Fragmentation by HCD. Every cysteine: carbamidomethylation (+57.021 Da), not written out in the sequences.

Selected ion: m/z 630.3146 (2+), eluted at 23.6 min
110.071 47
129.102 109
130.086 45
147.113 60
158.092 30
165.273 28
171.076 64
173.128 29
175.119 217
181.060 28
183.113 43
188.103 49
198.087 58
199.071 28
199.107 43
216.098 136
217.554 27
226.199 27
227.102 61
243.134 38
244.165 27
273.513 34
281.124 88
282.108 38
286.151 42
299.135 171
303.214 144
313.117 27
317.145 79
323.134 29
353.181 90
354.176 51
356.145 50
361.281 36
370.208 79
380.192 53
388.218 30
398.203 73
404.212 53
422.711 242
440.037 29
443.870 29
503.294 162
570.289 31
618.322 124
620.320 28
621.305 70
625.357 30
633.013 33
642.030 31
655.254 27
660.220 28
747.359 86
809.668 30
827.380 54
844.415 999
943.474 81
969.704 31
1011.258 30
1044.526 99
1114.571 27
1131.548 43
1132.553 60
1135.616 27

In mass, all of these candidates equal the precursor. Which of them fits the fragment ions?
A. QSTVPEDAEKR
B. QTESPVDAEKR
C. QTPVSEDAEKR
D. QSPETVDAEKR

The answer is A.

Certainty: 99%
Ions assigned: 844.42 y7 | 422.71 y7^2 | 175.12 y1 | 299.14 b3-H2O | 503.29 y4 | 303.21 y2 | 216.10 b2 | 618.32 y5 | 1044.53 y9 | 747.36 y6 | 943.47 y8 | 317.15 b3 | 398.20 b4-H2O | 621.31 p-H2O^2 | 227.10 internal PE | 198.09 b2-H2O | 827.38 y7-NH3 | 188.10 a2 | 199.11 internal PE-CO | 158.09 y1-NH3 | 199.07 b2-NH3